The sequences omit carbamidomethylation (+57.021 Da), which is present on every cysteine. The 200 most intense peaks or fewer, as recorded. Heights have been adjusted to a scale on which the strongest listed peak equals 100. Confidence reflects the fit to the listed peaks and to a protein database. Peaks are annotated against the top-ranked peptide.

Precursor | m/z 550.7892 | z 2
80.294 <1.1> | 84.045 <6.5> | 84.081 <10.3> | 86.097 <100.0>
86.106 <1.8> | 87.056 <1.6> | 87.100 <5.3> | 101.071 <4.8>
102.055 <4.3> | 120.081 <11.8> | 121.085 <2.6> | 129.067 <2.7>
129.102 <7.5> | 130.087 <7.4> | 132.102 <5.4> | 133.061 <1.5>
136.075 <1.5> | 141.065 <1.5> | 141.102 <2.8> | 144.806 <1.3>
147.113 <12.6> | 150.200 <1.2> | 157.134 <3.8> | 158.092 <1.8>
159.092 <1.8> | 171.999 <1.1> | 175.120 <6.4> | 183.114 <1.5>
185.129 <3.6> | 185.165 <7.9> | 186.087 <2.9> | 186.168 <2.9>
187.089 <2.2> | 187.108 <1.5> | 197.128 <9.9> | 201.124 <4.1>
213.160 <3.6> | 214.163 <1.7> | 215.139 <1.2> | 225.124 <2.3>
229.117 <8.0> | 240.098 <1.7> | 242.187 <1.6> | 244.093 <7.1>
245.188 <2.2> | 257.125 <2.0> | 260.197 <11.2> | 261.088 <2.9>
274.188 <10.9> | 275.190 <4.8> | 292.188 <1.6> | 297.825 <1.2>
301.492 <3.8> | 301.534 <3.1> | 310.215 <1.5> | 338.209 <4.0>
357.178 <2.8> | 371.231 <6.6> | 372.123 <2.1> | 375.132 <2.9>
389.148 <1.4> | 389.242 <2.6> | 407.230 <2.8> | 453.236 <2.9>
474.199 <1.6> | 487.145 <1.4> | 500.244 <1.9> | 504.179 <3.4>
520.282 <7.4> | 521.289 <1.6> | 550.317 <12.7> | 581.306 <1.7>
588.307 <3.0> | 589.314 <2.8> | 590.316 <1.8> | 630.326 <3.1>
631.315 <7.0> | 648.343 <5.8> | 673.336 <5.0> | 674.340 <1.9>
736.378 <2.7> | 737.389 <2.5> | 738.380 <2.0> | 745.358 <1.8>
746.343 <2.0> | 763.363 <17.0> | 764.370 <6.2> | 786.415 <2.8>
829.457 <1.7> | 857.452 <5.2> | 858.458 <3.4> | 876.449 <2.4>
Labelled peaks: 147.113 = y_1; 260.197 = y_2; 389.242 = y_3; 520.282 = y_4; 648.343 = y_5; 763.363 = y_6; 876.449 = y_7; 225.124 = b_2; 338.209 = b_3; 453.236 = b_4; 129.102 = y_1-18; 130.087 = y_1-17; 242.187 = y_2-18; 371.231 = y_3-18; 630.326 = y_5-18; 631.315 = y_5-17; 745.358 = y_6-18; 746.343 = y_6-17; 84.045 = a_1; 197.128 = a_2; 310.215 = a_3; 201.124 = int(LD-28); 229.117 = int(LD); 244.093 = int(DQ); 357.178 = int(LDQ); 375.132 = int(DQM); 389.148 = int(QME); 504.179 = int(DQME); 84.081 = K-17 immonium; 86.097 = L/I immonium; 101.071 = Q immonium; 102.055 = E immonium; 87.100 = L/I immonium isotope; 521.289 = y_4 isotope; 764.370 = y_6 isotope
ID: [Gln->pyro-Glu]-QLLDQMELK (99%)
Formula: C48H81N11O16S
Calculated monoisotopic mass: 1099.5583 Da
Mass error: +5.0 ppm
Intensity explained: 62%
Bond coverage: 7 of 8
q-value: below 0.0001
Precursor neutral mass: 1099.564 Da

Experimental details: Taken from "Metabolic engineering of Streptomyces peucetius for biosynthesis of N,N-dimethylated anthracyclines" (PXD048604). Taxonomy: Streptomyces peucetius subsp. caesius. Proteins were proteolysed with trypsin. The mass spectrometer used was Q Exactive HF, with HCD as the fragmentation method.